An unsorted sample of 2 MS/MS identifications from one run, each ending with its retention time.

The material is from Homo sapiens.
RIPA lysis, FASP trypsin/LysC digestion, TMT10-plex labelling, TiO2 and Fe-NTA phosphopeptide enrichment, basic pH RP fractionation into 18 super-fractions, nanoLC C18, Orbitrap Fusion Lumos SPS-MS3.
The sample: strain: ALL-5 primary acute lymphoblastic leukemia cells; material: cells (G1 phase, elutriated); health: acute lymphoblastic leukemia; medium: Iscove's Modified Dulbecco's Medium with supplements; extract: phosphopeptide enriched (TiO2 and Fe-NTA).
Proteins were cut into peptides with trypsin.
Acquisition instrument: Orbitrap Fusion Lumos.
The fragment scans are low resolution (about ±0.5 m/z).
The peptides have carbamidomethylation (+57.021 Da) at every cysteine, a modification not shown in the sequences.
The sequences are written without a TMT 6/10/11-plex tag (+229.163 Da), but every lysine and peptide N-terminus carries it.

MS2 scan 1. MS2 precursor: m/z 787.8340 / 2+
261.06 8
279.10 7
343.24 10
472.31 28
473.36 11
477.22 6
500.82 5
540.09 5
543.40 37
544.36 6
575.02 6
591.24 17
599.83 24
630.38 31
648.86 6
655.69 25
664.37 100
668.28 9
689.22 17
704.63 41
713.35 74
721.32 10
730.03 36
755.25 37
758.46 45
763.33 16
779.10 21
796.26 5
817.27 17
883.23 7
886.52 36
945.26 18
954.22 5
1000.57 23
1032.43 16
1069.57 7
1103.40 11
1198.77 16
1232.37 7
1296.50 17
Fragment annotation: 279.10 (y2) | 575.02 (y4) | 689.22 (y5) | 817.27 (y6) | 945.26 (y7) | 1032.43 (y8) | 1103.40 (y9) | 1232.37 (y10) | 343.24 (b1) | 472.31 (b2) | 543.40 (b3) | 630.38 (b4) | 758.46 (b5) | 886.52 (b6) | 1000.57 (b7) | 1296.50 (b9) | 261.06 (y2-18) | 477.22 (y4-98) | 591.24 (y5-98) | 1069.57 (b8-98) | 1198.77 (b9-98) | 779.10 (p-18(2+)) | 473.36 (b2 isotope) | 544.36 (b3 isotope)
What it could be:
#1 LEASQQNS[+79.9663]EEM 99%
Recorded at 24.4 min

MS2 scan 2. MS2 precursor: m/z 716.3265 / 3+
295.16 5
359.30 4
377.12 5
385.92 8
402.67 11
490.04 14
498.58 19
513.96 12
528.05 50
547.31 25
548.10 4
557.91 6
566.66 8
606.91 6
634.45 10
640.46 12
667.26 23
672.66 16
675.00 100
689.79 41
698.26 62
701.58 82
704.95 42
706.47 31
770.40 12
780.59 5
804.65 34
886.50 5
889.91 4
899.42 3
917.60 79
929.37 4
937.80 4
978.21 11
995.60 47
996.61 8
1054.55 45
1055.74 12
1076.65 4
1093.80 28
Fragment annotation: 701.58 (y6) | 1093.80 (y9) | 547.31 (y9(2+)) | 672.66 (y11(2+)) | 804.65 (b5) | 917.60 (b6) | 1054.55 (b7) | 528.05 (b7(2+)) | 640.46 (b9(2+)) | 886.50 (b13(2+)) | 359.30 (y3-17) | 385.92 (y7-98(2+)) | 490.04 (y8-18(2+)) | 1076.65 (y9-17) | 606.91 (y10-18(2+)) | 675.00 (b10-98(2+)) | 780.59 (b12-98(2+)) | 978.21 (b15-18(2+)) | 498.58 (y9-98(2+) or y8(2+)) | 1055.74 (b7 isotope)
What it could be:
#1 NSCNVLHPQS[+79.9663]PNNSNR 99%
Recorded at 14.8 min